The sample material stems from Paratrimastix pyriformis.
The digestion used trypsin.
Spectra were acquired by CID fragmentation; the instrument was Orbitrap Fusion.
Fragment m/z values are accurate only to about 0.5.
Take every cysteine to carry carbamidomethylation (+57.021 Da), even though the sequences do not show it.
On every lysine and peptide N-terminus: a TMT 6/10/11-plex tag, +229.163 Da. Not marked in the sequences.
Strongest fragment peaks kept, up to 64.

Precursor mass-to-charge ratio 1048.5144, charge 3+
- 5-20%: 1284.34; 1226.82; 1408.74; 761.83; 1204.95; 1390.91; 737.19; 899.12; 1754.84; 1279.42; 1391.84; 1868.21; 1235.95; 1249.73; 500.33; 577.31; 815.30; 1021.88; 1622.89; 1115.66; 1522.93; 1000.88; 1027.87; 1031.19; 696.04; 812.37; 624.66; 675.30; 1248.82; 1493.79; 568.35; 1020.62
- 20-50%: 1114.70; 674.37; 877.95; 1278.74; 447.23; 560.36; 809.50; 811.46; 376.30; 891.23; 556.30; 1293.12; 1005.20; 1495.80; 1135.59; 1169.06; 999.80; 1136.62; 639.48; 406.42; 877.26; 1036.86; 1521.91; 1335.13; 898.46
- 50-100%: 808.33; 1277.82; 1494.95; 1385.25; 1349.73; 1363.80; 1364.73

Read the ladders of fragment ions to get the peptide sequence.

The neutral mass of the precursor (m/z 1048.5144, 3+) is 3142.521 Da.

y ladder as read from the C-terminus, with water plus a proton (19.018) as the base:
y1 376.30: +357.28 = K(+229.16)
y2 447.23: +70.93 = A
y3 560.36: +113.13 = L/I
y4 674.37: +114.01 = N
y5 811.46: +137.09 = H
y6 898.46: +87.00 = S
y7 999.80: +101.34 = T
y8 1114.70: +114.90 = D
y9 1277.82: +163.12 = Y
y10 1390.91: +113.09 = L/I
y11 1521.91: +131.00 = M
The gap from the last y ion to the whole peptide (MH+) is 1621.62, which corresponds to a stretch that the mass alone does not identify

b ions in order from the N-terminus, measured from a proton (1.007):
b 577.31: +576.30 = a stretch that the mass alone does not identify
b 737.19: +159.88 = C(+57.02)
b 808.33: +71.14 = A
b 1020.62: +212.29 = perhaps D + P, or L/I + V (order unknown)
b 1135.59: +114.97 = D
b 1248.82: +113.23 = L/I
b 1363.80: +114.98 = D
b 1494.95: +131.15 = M
b 1622.89: +127.94 = Q

Reading, N- to C-terminus: [gap 576.30]CA[gap 212.29]DLDMQMLYDTSHNLAK (unresolved stretches are given as masses). Mass does not tell L from I, so L stands for either.

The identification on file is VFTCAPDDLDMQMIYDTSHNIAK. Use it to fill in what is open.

(+229.16)-VFT weighs 576.347, for the gap of 576.30.
PD weighs 212.080, for the gap of 212.29.
Peptide mass: 3142.518 Da (calculated).

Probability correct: 0.99
Fragment annotation: y1 (376.30), y5²⁺ (406.42), y2 (447.23), y7²⁺ (500.33), y3 (560.36), b8²⁺ (568.35), b3 (577.31), y9²⁺ (639.48), y4 (674.37), y4 13C (675.30), y10²⁺ (696.04), b4 (737.19), y11²⁺ (761.83), b5 (808.33), b5 13C (809.50), y5 (811.46), y5 13C (812.37), y13²⁺ (891.23), y6 (898.46), y7 (999.80), y7 13C (1000.88), y15²⁺ (1005.20), b7 (1020.62), y8 (1114.70), y8 13C (1115.66), b8 (1135.59), b8 13C (1136.62), y18²⁺ (1169.06), b19-H2O²⁺ (1226.82), b19²⁺ (1235.95), b9 (1248.82), y9 (1277.82), y9 13C (1278.74), y20²⁺ (1284.34), b10 (1363.80), b10 13C (1364.73), y10 (1390.91), y10 13C (1391.84), b11 (1494.95), b11 13C (1495.80), y11 (1521.91), y11 13C (1522.93), b12 (1622.89)